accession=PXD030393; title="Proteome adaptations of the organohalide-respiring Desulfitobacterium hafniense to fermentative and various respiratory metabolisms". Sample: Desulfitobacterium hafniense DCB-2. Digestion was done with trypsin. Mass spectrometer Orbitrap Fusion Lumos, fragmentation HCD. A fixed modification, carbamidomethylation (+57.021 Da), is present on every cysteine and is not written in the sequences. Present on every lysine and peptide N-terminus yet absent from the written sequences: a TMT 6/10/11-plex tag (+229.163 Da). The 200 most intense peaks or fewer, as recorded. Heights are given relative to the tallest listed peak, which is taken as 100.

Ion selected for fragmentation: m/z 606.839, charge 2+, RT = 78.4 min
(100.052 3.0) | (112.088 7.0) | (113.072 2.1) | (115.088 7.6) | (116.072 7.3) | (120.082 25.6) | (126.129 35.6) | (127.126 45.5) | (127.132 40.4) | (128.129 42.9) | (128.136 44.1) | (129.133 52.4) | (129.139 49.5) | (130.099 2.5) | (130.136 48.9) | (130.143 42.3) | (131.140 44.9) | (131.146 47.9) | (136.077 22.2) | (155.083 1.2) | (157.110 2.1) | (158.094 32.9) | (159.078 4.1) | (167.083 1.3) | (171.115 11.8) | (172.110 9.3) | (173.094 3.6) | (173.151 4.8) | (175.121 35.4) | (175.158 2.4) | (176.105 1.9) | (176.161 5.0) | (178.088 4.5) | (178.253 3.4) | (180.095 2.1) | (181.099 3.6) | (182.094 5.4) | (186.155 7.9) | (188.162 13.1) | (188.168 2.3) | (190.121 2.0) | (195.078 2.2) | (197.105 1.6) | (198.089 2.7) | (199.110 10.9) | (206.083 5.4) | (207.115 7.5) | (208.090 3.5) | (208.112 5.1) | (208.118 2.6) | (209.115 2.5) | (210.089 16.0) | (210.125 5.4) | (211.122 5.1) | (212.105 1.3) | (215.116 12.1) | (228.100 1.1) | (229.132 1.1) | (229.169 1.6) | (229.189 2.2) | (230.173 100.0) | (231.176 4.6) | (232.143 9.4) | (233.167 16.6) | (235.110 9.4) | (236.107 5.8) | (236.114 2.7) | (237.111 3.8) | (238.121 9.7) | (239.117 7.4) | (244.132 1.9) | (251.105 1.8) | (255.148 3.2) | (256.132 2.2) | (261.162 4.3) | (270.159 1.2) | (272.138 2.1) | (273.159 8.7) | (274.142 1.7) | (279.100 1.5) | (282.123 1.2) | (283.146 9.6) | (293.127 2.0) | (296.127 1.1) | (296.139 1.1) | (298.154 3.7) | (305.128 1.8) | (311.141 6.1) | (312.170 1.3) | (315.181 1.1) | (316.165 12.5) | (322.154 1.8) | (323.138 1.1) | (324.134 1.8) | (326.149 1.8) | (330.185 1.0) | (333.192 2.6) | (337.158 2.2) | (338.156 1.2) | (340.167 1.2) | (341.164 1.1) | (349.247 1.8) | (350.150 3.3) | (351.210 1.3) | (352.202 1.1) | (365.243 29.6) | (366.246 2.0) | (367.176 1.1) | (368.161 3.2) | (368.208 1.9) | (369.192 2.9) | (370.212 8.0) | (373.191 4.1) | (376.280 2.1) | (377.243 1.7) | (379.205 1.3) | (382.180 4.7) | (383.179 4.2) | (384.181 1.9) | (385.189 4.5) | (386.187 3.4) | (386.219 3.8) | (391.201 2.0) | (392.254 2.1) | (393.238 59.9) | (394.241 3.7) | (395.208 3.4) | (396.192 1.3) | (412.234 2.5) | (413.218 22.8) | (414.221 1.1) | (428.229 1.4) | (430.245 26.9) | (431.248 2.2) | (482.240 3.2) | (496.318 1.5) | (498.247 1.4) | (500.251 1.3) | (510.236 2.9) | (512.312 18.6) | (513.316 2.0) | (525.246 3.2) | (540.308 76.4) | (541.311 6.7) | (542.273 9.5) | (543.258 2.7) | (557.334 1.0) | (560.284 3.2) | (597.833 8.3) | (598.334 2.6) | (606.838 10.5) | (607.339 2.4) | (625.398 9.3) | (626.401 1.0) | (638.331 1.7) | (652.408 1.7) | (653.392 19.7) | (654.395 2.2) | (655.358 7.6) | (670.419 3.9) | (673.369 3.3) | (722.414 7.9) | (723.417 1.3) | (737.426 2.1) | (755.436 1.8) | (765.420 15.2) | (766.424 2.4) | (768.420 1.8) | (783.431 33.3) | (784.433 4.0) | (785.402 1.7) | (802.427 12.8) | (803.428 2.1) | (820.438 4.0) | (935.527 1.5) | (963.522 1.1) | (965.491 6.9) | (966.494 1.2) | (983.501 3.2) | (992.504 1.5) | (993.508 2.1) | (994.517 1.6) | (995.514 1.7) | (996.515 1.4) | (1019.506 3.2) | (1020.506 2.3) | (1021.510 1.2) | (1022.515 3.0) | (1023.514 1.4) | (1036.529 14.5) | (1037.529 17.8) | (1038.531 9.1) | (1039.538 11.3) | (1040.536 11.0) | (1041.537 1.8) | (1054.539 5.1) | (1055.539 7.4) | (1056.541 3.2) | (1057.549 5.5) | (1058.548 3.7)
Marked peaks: none
Possible sequences: unidentified
Measured neutral mass: 1211.663 Da